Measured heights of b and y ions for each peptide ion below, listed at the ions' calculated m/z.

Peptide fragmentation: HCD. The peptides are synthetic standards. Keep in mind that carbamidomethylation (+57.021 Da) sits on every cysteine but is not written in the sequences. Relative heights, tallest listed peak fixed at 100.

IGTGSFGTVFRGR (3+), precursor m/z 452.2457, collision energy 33
171.113   8 "b2+", 175.119   3 "y1+",
232.140   4 "y2+", 368.217   1 "y6++",
396.727   11 "y7++", 470.262   11 "y8++",
513.778   17 "y9++", 535.310   1 "y4+",
542.288   30 "y10++", 590.809   2 "b12++",
592.812   33 "y11++", 621.323   100 "y12++",
634.378   1 "y5+", 792.448   4 "y7+",
939.516   1 "y8+"

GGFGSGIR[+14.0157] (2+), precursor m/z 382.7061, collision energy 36
115.050   5 "b2+", 189.135   30 "y1+",
262.119   3 "b3+", 302.219   3 "y2+",
359.240   14 "y3+", 446.272   27 "y4+",
503.294   100 "y5+", 650.362   5 "y6+"

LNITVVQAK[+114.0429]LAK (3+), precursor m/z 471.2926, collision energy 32
147.113   29 "y1+", 218.150   19 "y2+",
228.134   100 "b2+", 331.234   23 "y3+",
341.218   15 "b3+", 386.737   4 "y6++",
436.272   12 "y7++", 442.266   16 "b4+",
536.330   4 "y9++", 541.334   18 "b5+",
573.372   38 "y4+", 640.403   4 "b6+",
644.409   92 "y5+", 772.468   80 "y6+",
871.536   63 "y7+", 970.604   23 "y8+",
1071.652   25 "y9+"

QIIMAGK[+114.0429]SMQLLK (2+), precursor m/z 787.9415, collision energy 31
147.113   32 "y1+", 242.150   100 "b2+",
260.197   26 "y2+", 355.234   50 "b3+",
373.281   16 "y3+", 481.279   2 "y7++",
486.274   9 "b4+", 501.340   16 "y4+",
509.789   9 "y8++", 545.308   14 "y9++",
557.312   5 "b5+", 601.805   3 "b10++",
610.828   19 "y10++", 632.380   16 "y5+",
667.370   21 "y11++", 719.412   47 "y6+",
943.503   14 "b8+", 961.550   18 "y7+",
1018.571   97 "y8+", 1074.543   15 "b9+",
1089.609   89 "y9+", 1220.649   78 "y10+",
1333.733   51 "y11+"

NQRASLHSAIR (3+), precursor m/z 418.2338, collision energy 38
175.119   90 "y1+", 200.109   3 "b3++",
243.109   3 "b2+", 288.203   8 "y2+",
292.169   15 "y5++", 359.240   21 "y3+",
399.210   10 "b3+", 446.272   100 "y4+",
470.247   8 "b4+", 557.279   38 "b5+",
583.331   23 "y5+", 670.363   34 "b6+"

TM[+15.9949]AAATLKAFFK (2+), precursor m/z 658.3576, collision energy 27
147.113   20 "y1+", 249.090   67 "b2+",
294.181   20 "y2+", 320.127   47 "b3+",
391.165   27 "b4+", 441.250   13 "y3+",
462.202   7 "b5+", 512.287   13 "y4+",
534.316   20 "y10++", 607.834   27 "y11++",
640.382   13 "y5+", 753.466   13 "y6+",
854.513   40 "y7+", 925.551   47 "y8+",
996.588   40 "y9+", 1022.534   13 "b10+",
1067.625   100 "y10+"

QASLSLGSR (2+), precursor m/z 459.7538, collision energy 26
175.119   3 "y1+", 200.103   15 "b2+",
262.151   4 "y2+", 287.135   3 "b3+",
316.690   2 "y6++", 319.172   42 "y3+",
360.206   2 "y7++", 432.257   37 "y4+",
519.289   100 "y5+", 632.373   17 "y6+",
719.405   63 "y7+", 790.442   12 "y8+"

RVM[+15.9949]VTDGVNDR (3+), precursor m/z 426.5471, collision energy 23
175.119   10 "y1+", 202.110   22 "b3++",
202.598   1 "y3++", 251.644   2 "b4++",
252.132   3 "y4++", 256.177   9 "b2+",
280.643   5 "y5++", 290.146   7 "y2+",
302.168   64 "b5++", 338.156   5 "y6++",
359.681   5 "b6++", 388.192   5 "b7++",
388.680   6 "y7++", 403.212   50 "b3+",
404.189   100 "y3+", 438.215   1 "y8++",
502.281   58 "b4+", 503.257   20 "y4+",
560.279   48 "y5+", 603.328   17 "b5+",
675.306   81 "y6+", 718.355   11 "b6+",
775.377   29 "b7+", 776.353   18 "y7+",
874.445   1 "b8+"

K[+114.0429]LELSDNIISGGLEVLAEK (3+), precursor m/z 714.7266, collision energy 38
147.113   25 "y1+", 276.155   13 "y2+",
343.198   6 "b5++", 347.193   31 "y3+",
356.229   15 "b2+", 460.277   45 "y4+",
485.272   27 "b3+", 559.345   24 "y5+",
598.356   25 "b4+", 685.388   11 "b5+",
688.388   20 "y6+", 800.415   30 "b6+",
801.472   9 "y7+", 858.493   13 "y8+",
914.458   100 "b7+", 1002.547   98 "y10+",
1027.542   41 "b8+", 1115.631   26 "y11+"

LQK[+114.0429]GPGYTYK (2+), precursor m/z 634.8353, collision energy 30
147.113   15 "y1+", 242.150   35 "b2+",
310.176   15 "y2+", 411.224   18 "y3+",
484.288   40 "b3+", 514.264   20 "y8++",
578.293   20 "y9++", 631.309   3 "y5+",
728.361   32 "y6+", 785.383   100 "y7+",
858.447   4 "b7+", 959.495   3 "b8+",
1027.521   94 "y8+", 1122.558   3 "b9+"

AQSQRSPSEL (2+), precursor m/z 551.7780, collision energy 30
132.102   27 "y1+", 200.103   51 "b2+",
261.145   7 "y2+", 445.229   6 "y4+",
486.231   14 "b9++", 532.261   6 "y5+",
658.327   14 "b6+", 688.362   13 "y6+",
816.421   12 "y7+", 842.411   19 "b8+",
903.453   100 "y8+", 971.454   17 "b9+"

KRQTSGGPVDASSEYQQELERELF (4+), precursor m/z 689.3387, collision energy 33
166.086   79 "y1+", 279.170   9 "y2+",
342.849   1 "b10+++", 358.196   2 "b7++",
403.724   2 "y6++", 406.722   11 "b8++",
456.257   16 "b9++", 513.770   44 "b10++",
549.289   25 "b11++", 564.314   15 "y4+",
592.805   25 "b12++", 601.342   2 "b5+",
607.290   3 "b17+++", 636.321   17 "b13++",
650.305   2 "b18+++", 658.363   5 "b6+",
677.836   5 "y10++", 693.357   22 "y5+",
700.842   100 "b14++", 715.385   9 "b7+",
782.374   26 "b15++", 783.047   6 "b21+++",
806.441   33 "y6+", 826.061   11 "b22+++",
829.389   2 "y13++", 846.403   14 "b16++",
910.432   4 "b17++", 911.506   6 "b9+",
935.483   21 "y7+", 974.953   4 "b18++",
1026.533   8 "b10+", 1063.542   19 "y8+",
1077.503   3 "y19++", 1097.570   4 "b11+",
1191.600   3 "y9+", 1238.589   3 "b22++"

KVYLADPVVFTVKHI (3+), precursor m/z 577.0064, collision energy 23
228.171   17 "b2+", 269.161   17 "y2+",
372.724   33 "y6++", 394.221   50 "b7++",
422.258   50 "y7++", 520.319   50 "y9++",
597.372   33 "y5+", 613.351   33 "y11++",
669.893   17 "y12++", 690.382   67 "b6+",
744.440   67 "y6+", 751.424   100 "y13++",
787.435   17 "b7+", 800.958   50 "y14++",
843.509   33 "y7+", 886.503   50 "b8+",
985.572   17 "b9+"

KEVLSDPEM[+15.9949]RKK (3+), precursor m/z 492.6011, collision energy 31
147.113   11 "y1+", 258.145   3 "b2+",
275.208   1 "y2+", 289.676   4 "y4++",
357.213   5 "b3+", 385.208   3 "b7++",
402.723   100 "y6++", 460.237   3 "y7++",
470.297   4 "b4+", 503.753   5 "y8++",
560.295   7 "y9++", 578.344   6 "y4+",
609.829   19 "y10++", 665.345   8 "b11++",
672.356   32 "b6+", 674.350   24 "y11++",
707.387   2 "y5+", 804.440   8 "y6+",
1006.499   2 "y8+"